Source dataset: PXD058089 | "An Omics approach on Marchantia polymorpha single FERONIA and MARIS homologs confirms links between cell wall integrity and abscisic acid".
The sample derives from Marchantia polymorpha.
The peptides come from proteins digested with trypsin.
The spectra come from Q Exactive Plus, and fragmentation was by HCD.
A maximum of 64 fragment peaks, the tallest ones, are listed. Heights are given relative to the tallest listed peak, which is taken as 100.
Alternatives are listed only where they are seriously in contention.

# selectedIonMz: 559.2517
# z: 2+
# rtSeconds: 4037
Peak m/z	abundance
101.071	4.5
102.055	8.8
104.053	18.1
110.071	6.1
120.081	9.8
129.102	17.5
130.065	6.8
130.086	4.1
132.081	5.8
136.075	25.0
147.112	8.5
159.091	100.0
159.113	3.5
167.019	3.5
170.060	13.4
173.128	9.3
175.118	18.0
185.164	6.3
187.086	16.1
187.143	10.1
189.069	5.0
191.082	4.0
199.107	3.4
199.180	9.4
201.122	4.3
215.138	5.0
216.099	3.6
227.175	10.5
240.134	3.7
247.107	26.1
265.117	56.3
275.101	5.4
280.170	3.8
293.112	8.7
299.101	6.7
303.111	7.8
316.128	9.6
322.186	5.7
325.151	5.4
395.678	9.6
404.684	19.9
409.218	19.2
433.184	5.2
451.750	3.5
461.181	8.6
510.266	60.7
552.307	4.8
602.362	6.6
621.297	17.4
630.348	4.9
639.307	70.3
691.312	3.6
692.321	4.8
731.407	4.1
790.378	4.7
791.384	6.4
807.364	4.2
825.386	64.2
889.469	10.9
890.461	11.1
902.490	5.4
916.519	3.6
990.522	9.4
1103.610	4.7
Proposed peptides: {"EYWETSFR": "99%"}
Elemental formula: C52H68N12O16
Calculated monoisotopic mass: 1116.4876 Da
Mass error: +1.1 ppm
Intensity explained: 60%
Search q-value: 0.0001
Observed mass: 1116.489 Da
Residues the ladder does not order: E1-Y2
Peaks accounted for: 175.118 [y1] | 322.186 [y2] | 409.218 [y3] | 510.266 [y4] | 639.307 [y5] | 825.386 [y6] | 293.112 [b2] | 621.297 [y5-H2O] | 404.684 [y6-NH3^2] | 275.101 [b2-H2O] | 461.181 [b3-H2O] | 102.055 [a1] | 265.117 [a2] | 316.128 [internal WE] | 120.081 [imm F] | 136.075 [imm Y] | 159.091 [imm W]